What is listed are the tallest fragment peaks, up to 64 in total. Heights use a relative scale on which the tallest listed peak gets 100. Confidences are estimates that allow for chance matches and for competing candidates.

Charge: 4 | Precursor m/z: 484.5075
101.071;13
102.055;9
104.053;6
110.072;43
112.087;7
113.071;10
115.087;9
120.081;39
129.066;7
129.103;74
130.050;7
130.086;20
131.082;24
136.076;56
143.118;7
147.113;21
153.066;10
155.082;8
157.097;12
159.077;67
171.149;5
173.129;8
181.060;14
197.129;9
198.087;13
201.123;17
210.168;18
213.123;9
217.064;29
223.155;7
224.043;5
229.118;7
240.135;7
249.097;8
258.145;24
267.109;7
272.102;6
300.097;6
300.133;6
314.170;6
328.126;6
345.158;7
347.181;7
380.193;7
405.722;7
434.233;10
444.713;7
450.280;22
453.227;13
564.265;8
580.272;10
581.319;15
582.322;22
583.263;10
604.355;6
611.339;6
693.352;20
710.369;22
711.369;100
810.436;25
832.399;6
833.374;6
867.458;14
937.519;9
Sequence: EHLEALAAYGPTELHRK - probable, 90%
Modifications: none; Monoisotopic mass: 1934.0010 Da; Precursor mass error: -0.1 ppm; Share of listed intensity explained: 30%; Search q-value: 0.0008; From protein: Ribonuclease HII (rnhB, O31744); Position in protein: 230-246; Neutral mass: 1934.001 Da
Assigned peaks: {"147.113": "y(1) +K", "937.519": "y(8)", "267.109": "b(2) +EH", "380.193": "b(3) +L", "580.272": "b(5) +EA", "693.352": "b(6) +L", "347.181": "b(6) 2+", "129.103": "y(1)-H2O", "130.086": "y(1)-NH3", "249.097": "b(2)-H2O", "102.055": "a(1)", "314.170": "int. LEA", "110.072": "H immonium", "112.087": "R-NH3 immonium", "136.076": "Y immonium"}

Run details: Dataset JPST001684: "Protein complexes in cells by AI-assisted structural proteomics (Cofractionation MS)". Sampled organism(s): Bacillus subtilis subsp. subtilis str. 168. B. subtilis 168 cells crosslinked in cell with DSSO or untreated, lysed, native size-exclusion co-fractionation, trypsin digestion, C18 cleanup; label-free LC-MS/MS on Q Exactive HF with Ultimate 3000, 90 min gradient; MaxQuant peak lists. Sample conditions: strain: 168. Proteins were subjected to digestion with trypsin.